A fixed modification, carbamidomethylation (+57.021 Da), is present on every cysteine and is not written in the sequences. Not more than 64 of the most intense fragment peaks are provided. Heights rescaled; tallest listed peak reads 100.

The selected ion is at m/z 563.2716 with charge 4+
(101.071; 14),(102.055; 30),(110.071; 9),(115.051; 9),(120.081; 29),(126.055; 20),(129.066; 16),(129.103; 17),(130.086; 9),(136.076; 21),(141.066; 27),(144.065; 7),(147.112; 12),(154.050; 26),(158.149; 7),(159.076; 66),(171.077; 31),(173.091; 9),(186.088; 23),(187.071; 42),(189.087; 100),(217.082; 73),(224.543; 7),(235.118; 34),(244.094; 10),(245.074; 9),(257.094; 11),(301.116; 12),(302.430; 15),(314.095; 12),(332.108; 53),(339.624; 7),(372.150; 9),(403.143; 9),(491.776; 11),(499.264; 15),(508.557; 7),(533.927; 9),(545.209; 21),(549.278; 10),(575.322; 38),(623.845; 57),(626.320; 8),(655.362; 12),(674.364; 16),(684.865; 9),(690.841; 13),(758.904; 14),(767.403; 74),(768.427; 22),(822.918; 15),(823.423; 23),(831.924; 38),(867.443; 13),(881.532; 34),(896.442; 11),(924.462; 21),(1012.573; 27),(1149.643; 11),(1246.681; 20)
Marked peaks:
* 499.264 = y4+
* 655.362 = y5+ +R
* 881.532 = y7+ +LL
* 1012.573 = y8+ +M
* 1149.643 = y9+ +H
* 575.322 = y9++
* 1246.681 = y10+ +P
* 623.845 = y10++
* 674.364 = y11++ +T
* 767.403 = y13++ +GE
* 831.924 = y14++ +E
* 867.443 = y15++ +A
* 924.462 = y17++ +GG
* 217.082 = b2+ +SE
* 332.108 = b3+ +D
* 403.143 = b4+ +A
* 822.918 = y14-H2O++
* 314.095 = b3-H2O+
* 189.087 = a2+
* 101.071 = int. AG-CO
* 115.051 = int. GG
* 129.066 = int. AG
* 159.076 = int. DA-CO
* 186.088 = int. AGG
* 187.071 = int. DA
* 235.118 = int. PH
* 244.094 = int. DAG
* 245.074 = int. ED
* 301.116 = int. DAGG
* 102.055 = immonium E
* 110.071 = immonium H
* 120.081 = immonium F
* 823.423 = y14-H2O++ iso1
Proposed sequence: SEDAGGAEGETPHMLLRPHVF, 0.99
Modified residues: none
Intensity explained: 72%
Bond coverage: 13 of 20
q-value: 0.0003
From protein: Proteoglycan 4 (PRG4, Q92954)
Position in protein: 1094-1114
Taxon: Homo sapiens
Observed mass: 2249.057 Da
Peptide ends: one end was not made by the enzyme
Order taken from the database: S1-E2, G9-E10, P18-F21

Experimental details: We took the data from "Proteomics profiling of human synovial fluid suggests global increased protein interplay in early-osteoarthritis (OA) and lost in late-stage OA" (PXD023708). Taxonomy: Homo sapiens. Experimental condition: material: synovial fluid; clinical group: knee osteoarthritis. The protease used was trypsin. The instrument was Q Exactive HF-X, and the fragmentation method was HCD.